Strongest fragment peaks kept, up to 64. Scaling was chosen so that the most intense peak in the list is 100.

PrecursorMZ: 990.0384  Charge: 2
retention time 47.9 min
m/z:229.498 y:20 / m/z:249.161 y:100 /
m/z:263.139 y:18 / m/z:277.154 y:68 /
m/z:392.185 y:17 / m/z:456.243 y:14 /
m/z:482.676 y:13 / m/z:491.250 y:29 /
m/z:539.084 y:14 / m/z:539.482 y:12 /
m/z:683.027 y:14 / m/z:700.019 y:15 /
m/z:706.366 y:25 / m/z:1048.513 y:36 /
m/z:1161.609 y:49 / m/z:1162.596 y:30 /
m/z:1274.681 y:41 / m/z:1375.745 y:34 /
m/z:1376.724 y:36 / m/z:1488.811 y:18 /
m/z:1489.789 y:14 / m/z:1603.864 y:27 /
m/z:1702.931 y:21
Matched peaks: 249.161 (a2), 277.154 (b2), 1161.609 (y10), 1274.681 (y11), 1048.513 (y9), 1375.745 (y12), 491.250 (b4), 1603.864 (y14), 706.366 (y6), 1702.931 (y15), 1488.811 (y13)
Putative peptide: YIVDLTLLDNIIESETK, probability 99%
Chemical formula: C89H147N19O31
Calculated mass: 1978.0510 Da
Mass error: +5.7 ppm
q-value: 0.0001
Precursor neutral mass: 1978.062 Da
Order not fixed by the main ion series: Y1-I2, D9-I11, I12-K17

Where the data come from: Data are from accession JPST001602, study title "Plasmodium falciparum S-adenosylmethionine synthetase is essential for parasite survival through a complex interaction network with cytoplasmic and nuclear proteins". Conditions of this sample: organism: Plasmodium falciparum; strain: NF54; extract: streptavidin pull-down of biotinylated proteins; method: nanoLC-MS/MS Orbitrap Exploris 480 DDA positive mode. The protein sample was treated with trypsin for digestion. Fragmented by HCD.